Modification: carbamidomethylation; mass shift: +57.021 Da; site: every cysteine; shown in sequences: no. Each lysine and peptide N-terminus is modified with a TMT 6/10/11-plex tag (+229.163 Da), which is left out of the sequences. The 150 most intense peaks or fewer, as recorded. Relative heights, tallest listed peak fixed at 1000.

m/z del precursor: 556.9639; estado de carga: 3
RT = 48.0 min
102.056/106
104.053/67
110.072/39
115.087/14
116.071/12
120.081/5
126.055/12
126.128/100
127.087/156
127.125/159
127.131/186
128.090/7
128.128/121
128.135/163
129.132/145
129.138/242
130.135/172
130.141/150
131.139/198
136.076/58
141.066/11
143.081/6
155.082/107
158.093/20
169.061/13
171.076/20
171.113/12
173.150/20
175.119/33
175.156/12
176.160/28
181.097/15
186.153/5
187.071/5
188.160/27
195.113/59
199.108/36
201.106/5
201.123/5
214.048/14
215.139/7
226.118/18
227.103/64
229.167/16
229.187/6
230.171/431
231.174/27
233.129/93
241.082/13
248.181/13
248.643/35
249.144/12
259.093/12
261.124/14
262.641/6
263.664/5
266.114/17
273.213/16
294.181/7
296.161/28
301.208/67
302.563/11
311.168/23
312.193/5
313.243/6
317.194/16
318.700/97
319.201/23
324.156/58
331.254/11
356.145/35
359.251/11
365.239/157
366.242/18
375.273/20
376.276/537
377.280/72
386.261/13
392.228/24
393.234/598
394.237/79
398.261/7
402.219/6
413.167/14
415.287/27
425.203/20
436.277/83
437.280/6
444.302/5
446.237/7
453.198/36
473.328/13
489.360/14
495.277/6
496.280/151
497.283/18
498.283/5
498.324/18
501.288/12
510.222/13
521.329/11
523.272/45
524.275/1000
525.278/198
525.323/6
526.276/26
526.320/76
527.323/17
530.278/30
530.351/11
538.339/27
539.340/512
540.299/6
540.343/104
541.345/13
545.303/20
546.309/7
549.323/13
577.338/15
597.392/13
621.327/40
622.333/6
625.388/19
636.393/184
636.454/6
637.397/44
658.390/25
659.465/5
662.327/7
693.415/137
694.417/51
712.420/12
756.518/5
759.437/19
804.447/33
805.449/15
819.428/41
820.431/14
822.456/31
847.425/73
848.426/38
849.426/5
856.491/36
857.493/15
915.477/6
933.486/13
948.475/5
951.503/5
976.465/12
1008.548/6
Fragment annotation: 376.276: y1 +K; 539.340: y2 +Y; 636.393: y3 +P; 318.700: y3^2; 693.415: y4 +G; 822.456: y5 +E; 951.503: y6 +E; 393.234: b1 +Y; 524.275: b2 +M; 621.327: b3 +P; 847.425: b5 +PE; 976.465: b6 +E; 359.251: y1-NH3; 521.329: y2-H2O; 804.447: y5-H2O; 933.486: y6-H2O; 365.239: a1; 496.280: a2; 819.428: a5; 948.475: a6; 127.087: int GP-CO; 155.082: int GP; 169.061: int EG-H2O; 187.071: int EG; 195.113: int PP; 199.108: int PE-CO; 227.103: int PE; 233.129: int PY-CO; 241.082: int EE-H2O; 259.093: int EE; 261.124: int PY; 324.156: int PPE; 356.145: int PEE; 413.167: int PEEG; 453.198: int PPEE; 510.222: int PPEEG; 102.056: E immonium; 104.053: M immonium; 136.076: Y immonium; 230.171: cleaved tag; 126.128: reporter; 127.125: reporter; 127.131: reporter; 128.128: reporter; 128.135: reporter; 129.132: reporter; 129.138: reporter; 130.135: reporter; 130.141: reporter; 131.139: reporter; 128.090: int GP-CO isotope; 231.174: cleaved tag isotope; 319.201: y3^2 isotope; 366.242: a1 isotope; 377.280: y1 isotope; 394.237: b1 isotope; 497.283: a2 isotope; 498.283: a2 2nd isotope; 525.278: b2 isotope; 540.343: y2 isotope; 541.345: y2 2nd isotope; 622.333: b3 isotope; 637.397: y3 isotope; 694.417: y4 isotope; 805.449: y5-H2O isotope; 820.431: a5 isotope; 848.426: b5 isotope; 849.426: b5 2nd isotope
Plausible peptides: {"YMPPEEGPYK": "almost certain"}
Modified residues: only the fixed ones; Share of listed intensity explained: 84%; Source protein: Filamin-C (Flnc, Q8VHX6); Residues: 1029-1038
Probably co-isolated: APQVSTPTLVEAAR/3 at m/z 556.99, with 175.119: y1; 317.194: y3; 398.261: b2; 446.237: y4; 526.320: b3; 545.303: y5; 625.388: b4; 658.390: y6; 712.420: b5; 759.437: y7; 856.491: y8

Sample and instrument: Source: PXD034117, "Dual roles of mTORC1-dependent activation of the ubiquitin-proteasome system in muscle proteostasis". The sample comes from Mus musculus. Sample conditions: material: skeletal muscle. Digestion: trypsin. Instrument | Q Exactive HF.